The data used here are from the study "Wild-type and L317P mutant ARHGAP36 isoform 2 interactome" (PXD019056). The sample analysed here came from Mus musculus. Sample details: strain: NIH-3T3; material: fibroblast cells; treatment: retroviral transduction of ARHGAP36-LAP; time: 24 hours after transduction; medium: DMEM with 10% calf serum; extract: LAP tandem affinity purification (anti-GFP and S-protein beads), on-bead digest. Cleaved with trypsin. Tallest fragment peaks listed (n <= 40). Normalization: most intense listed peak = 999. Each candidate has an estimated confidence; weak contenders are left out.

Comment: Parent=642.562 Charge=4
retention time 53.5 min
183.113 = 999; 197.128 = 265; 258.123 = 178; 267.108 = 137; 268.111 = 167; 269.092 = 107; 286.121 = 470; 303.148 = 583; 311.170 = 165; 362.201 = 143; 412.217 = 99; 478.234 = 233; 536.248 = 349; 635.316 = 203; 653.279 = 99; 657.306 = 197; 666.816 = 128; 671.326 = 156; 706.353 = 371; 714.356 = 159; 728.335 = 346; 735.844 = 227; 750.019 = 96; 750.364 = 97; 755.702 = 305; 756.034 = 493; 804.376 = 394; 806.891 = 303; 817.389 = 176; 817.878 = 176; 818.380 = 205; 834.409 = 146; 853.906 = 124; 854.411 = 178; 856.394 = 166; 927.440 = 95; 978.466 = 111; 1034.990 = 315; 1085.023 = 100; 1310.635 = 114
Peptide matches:
1. C(+71.04)KPVNTFVHESLADVQAVC(+71.04)SQK + a sodium ion in place of a proton (+21.982 Da) (site open) | 0.90
From protein: Ribonuclease pancreatic (RNASE1, P61823)
Location: 66-87
Peaks accounted for:
183.113 = 999 "?"; 197.128 = 265 "int. PV"; 258.123 = 178 "?"; 267.108 = 137 "int. HE"; 268.111 = 167 "?"; 269.092 = 107 "?"; 286.121 = 470 "b2-NH3"; 303.148 = 583 "b2"; 311.170 = 165 "int. PVN"; 362.201 = 143 "y3"; 412.217 = 99 "int. PVNT"; 478.234 = 233 "?"; 536.248 = 349 "y4"; 635.316 = 203 "y5"; 653.279 = 99 "?"; 657.306 = 197 "?"; 666.816 = 128 "?"; 671.326 = 156 "y12²⁺"; 706.353 = 371 "y6"; 714.356 = 159 "b6"; 728.335 = 346 "?"; 735.844 = 227 "y13²⁺"; 750.019 = 96 "?"; 750.364 = 97 "?"; 755.702 = 305 "y20³⁺"; 756.034 = 493 "y20³⁺ iso1"; 804.376 = 394 "y14²⁺"; 806.891 = 303 "?"; 817.389 = 176 "y7-NH3"; 817.878 = 176 "b14²⁺"; 818.380 = 205 "b14²⁺ iso1"; 834.409 = 146 "y7"; 853.906 = 124 "y15²⁺"; 854.411 = 178 "y15²⁺ iso1"; 856.394 = 166 "?"; 927.440 = 95 "y16²⁺"; 978.466 = 111 "?"; 1034.990 = 315 "y18²⁺"; 1085.023 = 100 "?"; 1310.635 = 114 "?"